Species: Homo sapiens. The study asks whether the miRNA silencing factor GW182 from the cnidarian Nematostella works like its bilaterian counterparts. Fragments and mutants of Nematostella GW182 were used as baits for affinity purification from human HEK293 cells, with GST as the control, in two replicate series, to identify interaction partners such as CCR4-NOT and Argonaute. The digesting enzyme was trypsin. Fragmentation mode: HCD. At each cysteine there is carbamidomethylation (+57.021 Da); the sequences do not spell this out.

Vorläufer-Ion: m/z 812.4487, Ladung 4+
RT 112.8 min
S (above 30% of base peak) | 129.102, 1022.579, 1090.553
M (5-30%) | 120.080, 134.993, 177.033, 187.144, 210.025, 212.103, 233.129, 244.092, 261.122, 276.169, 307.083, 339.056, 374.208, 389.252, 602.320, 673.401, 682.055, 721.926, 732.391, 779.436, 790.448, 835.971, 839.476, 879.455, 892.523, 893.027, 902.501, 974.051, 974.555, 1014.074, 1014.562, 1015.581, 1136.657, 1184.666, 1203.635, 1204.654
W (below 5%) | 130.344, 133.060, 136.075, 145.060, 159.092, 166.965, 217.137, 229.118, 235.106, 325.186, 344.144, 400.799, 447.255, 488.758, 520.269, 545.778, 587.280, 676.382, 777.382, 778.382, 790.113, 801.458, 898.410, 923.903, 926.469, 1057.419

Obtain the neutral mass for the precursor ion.
Mass (neutral) 3245.766 Da, computed as (m/z − 1.00728) × 4.

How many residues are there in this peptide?
The peptide is 28 residues long.

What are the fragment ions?
y6 at 673.401 | y7 at 801.458 | y8 at 902.501 | y9 at 1015.581 | y13^2 at 721.926 | y14^2 at 779.436 | y15^2 at 835.971 | y16^2 at 892.523 | y17^2 at 974.051 | y18^2 at 1022.579 | y18^3 at 682.055 | y21^2 at 1184.666 | y21^3 at 790.113 | b2 at 276.169 | b3 at 389.252 | b6 at 732.391 | b7 at 879.455 | b8^2 at 488.758 | b9 at 1090.553 | b9^2 at 545.778 | b10 at 1203.635 | b10^2 at 602.320 | y18-17^2 at 1014.074 | internal PN at 212.103 | internal LD at 229.118 | internal PY-28 at 233.129 | internal PY at 261.122 | internal PNL at 325.186 | internal DLD at 344.144 | internal LPY at 374.208 | imm F at 120.080 | imm Y at 136.075 | y16^2 13C at 893.027

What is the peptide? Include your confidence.
FKLDLDFPNLPYLLDGKNKITQSNAILR - very strong